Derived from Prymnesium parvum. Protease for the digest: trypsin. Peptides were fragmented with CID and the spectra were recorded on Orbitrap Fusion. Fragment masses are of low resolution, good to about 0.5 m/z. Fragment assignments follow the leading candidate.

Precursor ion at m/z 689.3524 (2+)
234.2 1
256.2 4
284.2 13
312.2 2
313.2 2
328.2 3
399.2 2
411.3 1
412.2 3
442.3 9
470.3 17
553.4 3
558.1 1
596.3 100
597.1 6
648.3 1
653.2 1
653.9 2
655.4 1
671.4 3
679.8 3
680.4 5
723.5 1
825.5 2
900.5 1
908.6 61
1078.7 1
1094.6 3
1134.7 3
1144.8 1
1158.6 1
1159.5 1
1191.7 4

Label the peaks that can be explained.
y2 = 234.2 | a3 = 256.2 | b3 = 284.2 | a4 = 442.3 | b4 = 470.3 | y10++ = 596.3 | y11++ = 653.9 | parent-H2O++ = 680.4 | b8-H2O = 900.5 | y8 = 908.6 | y9 = 1094.6 | y10 = 1191.7

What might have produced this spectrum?
ADPWPYSTLISK (confident)

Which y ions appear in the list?
y2, y8, y9, y10 and y11.

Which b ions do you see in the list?
b3 and b4.

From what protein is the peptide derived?
AAA+ ATPase domain-containing protein (AB1Y20_018915, A0AB34JR43), residues 63 to 74.

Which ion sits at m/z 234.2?
The ion y2 gives the peak at m/z 234.2; it corresponds to the last 2 residues (SK), charge 1+.